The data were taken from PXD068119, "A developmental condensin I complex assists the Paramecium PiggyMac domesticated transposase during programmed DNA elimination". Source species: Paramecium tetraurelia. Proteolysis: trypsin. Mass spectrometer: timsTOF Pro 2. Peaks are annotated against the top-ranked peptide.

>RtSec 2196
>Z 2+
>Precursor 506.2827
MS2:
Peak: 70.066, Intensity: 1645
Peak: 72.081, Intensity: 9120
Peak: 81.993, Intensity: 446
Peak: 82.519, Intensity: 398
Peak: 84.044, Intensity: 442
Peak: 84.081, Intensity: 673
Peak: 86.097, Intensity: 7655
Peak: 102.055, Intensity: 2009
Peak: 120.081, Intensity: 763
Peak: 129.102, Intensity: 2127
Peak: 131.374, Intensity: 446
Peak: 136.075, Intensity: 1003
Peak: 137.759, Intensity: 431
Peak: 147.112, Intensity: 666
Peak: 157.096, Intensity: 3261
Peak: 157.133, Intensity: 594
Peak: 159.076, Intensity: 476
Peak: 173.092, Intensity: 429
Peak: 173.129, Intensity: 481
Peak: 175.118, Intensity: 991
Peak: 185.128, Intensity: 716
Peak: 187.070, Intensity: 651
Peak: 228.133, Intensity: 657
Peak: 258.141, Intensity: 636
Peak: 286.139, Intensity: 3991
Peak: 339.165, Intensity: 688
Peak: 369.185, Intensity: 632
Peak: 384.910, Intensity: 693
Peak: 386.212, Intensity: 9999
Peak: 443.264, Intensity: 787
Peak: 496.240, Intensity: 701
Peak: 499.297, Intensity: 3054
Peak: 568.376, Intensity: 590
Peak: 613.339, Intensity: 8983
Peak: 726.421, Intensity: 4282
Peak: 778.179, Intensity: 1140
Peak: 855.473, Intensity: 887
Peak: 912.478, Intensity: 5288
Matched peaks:
175.12 y1
386.21 y3
499.30 y4
613.34 y5
726.42 y6
855.47 y7
912.48 y8
157.10 b2
286.14 b3
369.19 y3-NH3
496.24 b5-NH3
129.10 a2
258.14 a3
159.08 int. GE-CO
187.07 int. GE
228.13 int. LN
70.07 Imm-P
72.08 Imm-V
84.04 Imm-E-H2O
86.10 Imm-L/I
102.06 Imm-E
What it could be:
1. VGELNLPNR - confident
Elemental formula: C43H74N14O14 | Theoretical neutral mass: 1010.5509 Da | Error: -0.0 ppm | Cleavages seen: 7 of 8 | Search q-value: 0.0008 | Source protein: NADH:flavin oxidoreductase/NADH oxidase N-terminal domain-containing protein (GSPATT00001737001, A0D6M9) | Organism: Paramecium tetraurelia